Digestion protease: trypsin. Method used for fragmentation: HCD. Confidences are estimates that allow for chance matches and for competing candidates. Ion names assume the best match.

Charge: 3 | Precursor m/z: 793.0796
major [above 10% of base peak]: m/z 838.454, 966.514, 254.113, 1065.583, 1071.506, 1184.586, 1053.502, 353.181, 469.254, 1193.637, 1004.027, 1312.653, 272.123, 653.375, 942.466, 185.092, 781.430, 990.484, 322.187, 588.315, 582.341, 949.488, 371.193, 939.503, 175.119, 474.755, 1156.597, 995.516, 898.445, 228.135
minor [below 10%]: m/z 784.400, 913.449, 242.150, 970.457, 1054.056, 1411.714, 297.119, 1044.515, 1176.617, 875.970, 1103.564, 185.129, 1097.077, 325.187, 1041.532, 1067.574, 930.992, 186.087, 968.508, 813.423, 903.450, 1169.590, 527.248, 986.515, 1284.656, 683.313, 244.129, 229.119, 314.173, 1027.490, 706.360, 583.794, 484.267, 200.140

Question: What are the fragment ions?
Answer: 175.12 y1; 185.09 b2; 185.13 AL internal; 186.09 QG internal; 200.14 QV-CO internal; 228.14 QV internal; 229.12 VE internal; 242.15 IQ internal; 244.13 a3; 254.11 b3-H2O; 272.12 b3; 322.19 y2; 353.18 b4-H2O; 371.19 b4; 469.25 y3; 527.25 b10-H2O++; 582.34 y4; 583.79 b11-H2O++; 653.38 y5; 706.36 b13++; 781.43 y6; 784.40 b7; 838.45 y7; 898.45 b17++; 930.99 y16-NH3++; 939.50 y16++; 942.47 a9; 949.49 y8-NH3; 966.51 y8; 970.46 b9; 995.52 y17-NH3++; 1004.03 y17++; 1053.50 b10-H2O; 1065.58 y9; 1071.51 b10; 1097.08 y19++; 1156.60 a11; 1176.62 y10-NH3; 1184.59 b11; 1193.64 y10; 1284.66 a12; 1312.65 b12; 1411.71 b13

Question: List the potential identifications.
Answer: [+42.0106]-AASVEQREGTIQVQGQALFFR, probability 99%

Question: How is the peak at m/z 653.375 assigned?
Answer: m/z 653.375 is labelled y5, which refers to the last 5 residues (ALFFR), charge 1+.

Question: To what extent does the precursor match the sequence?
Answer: The theoretical value, m/z 793.0801, yields a relative error of -0.7 ppm.